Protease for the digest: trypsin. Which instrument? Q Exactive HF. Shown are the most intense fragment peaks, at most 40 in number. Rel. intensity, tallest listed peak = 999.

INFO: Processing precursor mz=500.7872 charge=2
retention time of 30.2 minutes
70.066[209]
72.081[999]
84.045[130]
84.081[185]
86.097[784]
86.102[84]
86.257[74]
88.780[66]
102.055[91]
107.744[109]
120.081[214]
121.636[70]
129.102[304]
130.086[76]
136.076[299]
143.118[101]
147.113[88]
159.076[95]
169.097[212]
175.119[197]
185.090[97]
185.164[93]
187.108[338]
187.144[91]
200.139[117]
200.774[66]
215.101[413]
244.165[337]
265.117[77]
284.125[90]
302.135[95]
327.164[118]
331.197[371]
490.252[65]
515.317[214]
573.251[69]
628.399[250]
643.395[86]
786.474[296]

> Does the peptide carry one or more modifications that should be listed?
Nope.

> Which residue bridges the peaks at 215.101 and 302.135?
They sit 87.034 apart, and that matches serine (S) (residue mass 87.032).

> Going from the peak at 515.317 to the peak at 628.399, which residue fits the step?
The gap equals 113.082 and corresponds to leucine or isoleucine (L/I), which has a residue mass of 113.084.

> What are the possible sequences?
#1 VDSAIAISPK, 0.99

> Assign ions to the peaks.
70.066  immonium P
72.081  immonium V
84.081  immonium K-NH3
86.097  immonium L/I
129.102  y1-H2O+
130.086  y1-NH3+
147.113  y1+
159.076  SA internal
185.090  SP internal
187.108  a2+
215.101  b2+
244.165  y2+
284.125  b3-H2O+
302.135  b3+
331.197  y3+
515.317  y5+
628.399  y6+
786.474  y8+

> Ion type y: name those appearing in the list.
y1, y2, y3, y5, y6 and y8.